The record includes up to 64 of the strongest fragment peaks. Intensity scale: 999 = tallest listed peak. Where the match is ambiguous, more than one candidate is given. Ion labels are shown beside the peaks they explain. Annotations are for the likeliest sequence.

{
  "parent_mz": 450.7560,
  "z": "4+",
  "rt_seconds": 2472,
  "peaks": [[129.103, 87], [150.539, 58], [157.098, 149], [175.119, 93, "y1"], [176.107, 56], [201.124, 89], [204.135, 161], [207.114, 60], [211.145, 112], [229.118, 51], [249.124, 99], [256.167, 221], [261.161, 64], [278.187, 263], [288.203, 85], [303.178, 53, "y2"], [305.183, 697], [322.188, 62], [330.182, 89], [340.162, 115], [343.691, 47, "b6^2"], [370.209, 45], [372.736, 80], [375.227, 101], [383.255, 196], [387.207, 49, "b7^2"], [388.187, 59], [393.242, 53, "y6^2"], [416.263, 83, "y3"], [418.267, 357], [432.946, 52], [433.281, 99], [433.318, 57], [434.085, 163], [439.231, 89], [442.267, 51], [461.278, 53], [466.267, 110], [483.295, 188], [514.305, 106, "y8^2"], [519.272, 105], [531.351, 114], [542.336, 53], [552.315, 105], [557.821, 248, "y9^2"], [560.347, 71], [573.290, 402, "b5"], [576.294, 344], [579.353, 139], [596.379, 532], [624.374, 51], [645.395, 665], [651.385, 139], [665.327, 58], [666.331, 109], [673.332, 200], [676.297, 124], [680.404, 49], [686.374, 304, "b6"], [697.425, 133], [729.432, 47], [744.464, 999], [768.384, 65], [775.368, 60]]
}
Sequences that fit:
* N[+0.9840]SKIEISELNRVIQR (prob. 0.85)
Calculated mass: 1798.9901 Da; Precursor mass error: +2.7 ppm; Protein: Keratin, type II cytoskeletal 1 (KRT1, P04264); Location: 393-407; Organism: Homo sapiens; Precursor neutral mass: 1798.995 Da

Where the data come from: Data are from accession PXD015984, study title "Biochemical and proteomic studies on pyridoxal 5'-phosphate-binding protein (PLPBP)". The specimen is from Homo sapiens. Sample details: treatment: DSSO cross-linking. The protein sample was treated with trypsin for digestion. Fragment spectra were generated by CID and measured on Orbitrap Fusion ETD.